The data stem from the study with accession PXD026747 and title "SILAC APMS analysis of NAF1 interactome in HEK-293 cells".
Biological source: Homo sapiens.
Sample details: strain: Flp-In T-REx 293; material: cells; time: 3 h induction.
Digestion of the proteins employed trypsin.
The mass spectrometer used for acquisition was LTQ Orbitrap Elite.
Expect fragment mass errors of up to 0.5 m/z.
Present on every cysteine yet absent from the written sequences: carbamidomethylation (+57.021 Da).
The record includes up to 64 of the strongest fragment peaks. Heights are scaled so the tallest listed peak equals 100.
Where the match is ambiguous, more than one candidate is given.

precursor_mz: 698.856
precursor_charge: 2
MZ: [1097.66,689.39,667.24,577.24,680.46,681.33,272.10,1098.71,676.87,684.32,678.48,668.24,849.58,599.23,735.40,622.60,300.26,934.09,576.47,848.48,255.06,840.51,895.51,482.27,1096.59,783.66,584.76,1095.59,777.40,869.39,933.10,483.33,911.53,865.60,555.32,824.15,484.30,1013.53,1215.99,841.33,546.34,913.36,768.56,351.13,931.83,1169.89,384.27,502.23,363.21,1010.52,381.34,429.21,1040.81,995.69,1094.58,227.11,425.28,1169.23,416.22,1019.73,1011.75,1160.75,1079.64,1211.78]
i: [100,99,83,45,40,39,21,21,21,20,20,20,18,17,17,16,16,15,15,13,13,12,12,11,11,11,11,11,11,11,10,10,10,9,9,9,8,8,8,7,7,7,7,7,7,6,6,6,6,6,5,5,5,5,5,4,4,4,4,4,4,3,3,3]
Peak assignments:
y3 381.34
y4 482.27
y7 895.51
y8 1010.52
y9 1097.66
b2 300.26
b4 502.23
y3-H2O 363.21
y9-H2O 1079.64
a2 272.10
prec-H2O++ 689.39
y9 M+1 1098.71
Putative peptide: WISDWNLTTEK[+4.0251]
Probability: 0.95
PTMs: a SILAC label on K11; Molecular formula: C64H89[2H]4N15O20; Theoretical neutral mass: 1395.6972 Da; Intensity explained: 31%; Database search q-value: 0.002; Protein match: Eukaryotic translation initiation factor 3 subunit M (EIF3M, Q7L2H7); Location: 150-160; Organism: Homo sapiens; Measured neutral mass: 1395.697 Da